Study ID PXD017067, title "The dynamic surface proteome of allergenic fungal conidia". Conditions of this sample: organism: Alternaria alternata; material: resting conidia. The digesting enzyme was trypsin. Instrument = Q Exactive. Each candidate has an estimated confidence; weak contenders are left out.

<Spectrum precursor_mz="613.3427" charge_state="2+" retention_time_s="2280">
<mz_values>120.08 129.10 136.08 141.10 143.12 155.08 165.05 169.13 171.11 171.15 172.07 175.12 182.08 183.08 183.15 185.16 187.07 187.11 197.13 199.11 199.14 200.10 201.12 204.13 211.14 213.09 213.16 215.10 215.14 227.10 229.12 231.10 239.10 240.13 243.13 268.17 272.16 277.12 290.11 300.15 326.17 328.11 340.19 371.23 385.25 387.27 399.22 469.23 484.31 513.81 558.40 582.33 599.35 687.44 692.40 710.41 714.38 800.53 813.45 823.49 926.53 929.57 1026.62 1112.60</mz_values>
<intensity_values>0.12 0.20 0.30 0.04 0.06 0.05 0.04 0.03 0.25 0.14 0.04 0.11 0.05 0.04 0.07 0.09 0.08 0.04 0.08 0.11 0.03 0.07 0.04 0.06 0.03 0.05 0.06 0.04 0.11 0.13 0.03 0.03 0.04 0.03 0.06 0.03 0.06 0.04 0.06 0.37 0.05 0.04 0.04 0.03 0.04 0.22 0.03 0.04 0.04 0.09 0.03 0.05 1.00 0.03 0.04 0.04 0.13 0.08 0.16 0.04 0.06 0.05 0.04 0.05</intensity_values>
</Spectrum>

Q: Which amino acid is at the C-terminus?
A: The residue is arginine (R).

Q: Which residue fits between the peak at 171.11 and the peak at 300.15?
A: Measured gap 129.04 versus residue mass 129.04: a match to glutamate (E).

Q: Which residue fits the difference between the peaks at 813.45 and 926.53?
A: Here the gap is 113.08, a match for leucine or isoleucine (L/I) with its residue mass of 113.08.

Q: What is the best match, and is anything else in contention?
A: LGEIVDPDLVR
Reliability: 0.99
Other contenders: none close

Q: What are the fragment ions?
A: y1 (175.12); y3 (387.27); y5 (599.35); y6 (714.38); y7 (813.45); y8 (926.53); y10 (1112.60); b2 (171.11); b3 (300.15); y5-17 (582.33); a2 (143.12); a3 (272.16); IV-28 internal (185.16); GE internal (187.07); VD-28 internal (187.11); DL-28 internal (201.12); DP internal (213.09); IV internal (213.16); VD internal (215.10); EI-28 internal (215.14); DL internal (229.12); EI internal (243.13); PDL internal (326.17); DPD internal (328.11); GEIV internal (399.22)